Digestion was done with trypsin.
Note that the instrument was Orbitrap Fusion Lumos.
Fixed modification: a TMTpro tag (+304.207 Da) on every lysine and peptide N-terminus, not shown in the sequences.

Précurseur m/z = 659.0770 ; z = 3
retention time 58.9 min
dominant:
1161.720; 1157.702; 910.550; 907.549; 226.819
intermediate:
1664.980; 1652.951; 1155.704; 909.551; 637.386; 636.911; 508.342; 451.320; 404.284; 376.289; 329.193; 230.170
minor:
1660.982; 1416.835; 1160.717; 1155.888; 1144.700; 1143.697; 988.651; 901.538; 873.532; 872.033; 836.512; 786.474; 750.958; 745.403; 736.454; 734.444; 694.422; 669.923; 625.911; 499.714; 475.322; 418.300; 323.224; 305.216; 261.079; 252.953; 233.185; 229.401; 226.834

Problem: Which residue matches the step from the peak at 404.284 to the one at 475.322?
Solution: Gap 71.038: alanine (A), residue mass 71.037.

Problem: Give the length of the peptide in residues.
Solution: Its length is 11 residues.

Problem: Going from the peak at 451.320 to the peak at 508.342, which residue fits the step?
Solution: Difference 57.022, in line with glycine (G) (residue mass 57.021).

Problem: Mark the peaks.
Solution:
404.284  b1
637.386  y3
451.320  y1
508.342  y2
376.289  a1
786.474  y10^2
669.923  b8^2
736.454  y4
305.216  whole tag
734.444  b9^2
750.958  y9^2
475.322  b2

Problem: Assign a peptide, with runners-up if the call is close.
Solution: VAFGGKAVEGK (99%)

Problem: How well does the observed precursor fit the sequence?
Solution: Error +0.4 ppm vs. calculated m/z 659.0767.

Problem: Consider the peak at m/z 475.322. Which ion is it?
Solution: mz=475.322; ion=b2; description=the first 2 residues (VA), charge 1+

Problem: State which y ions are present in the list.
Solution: y1, y2, y3, y4, y9 and y10.

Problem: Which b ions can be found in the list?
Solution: b1, b2, b8 and b9.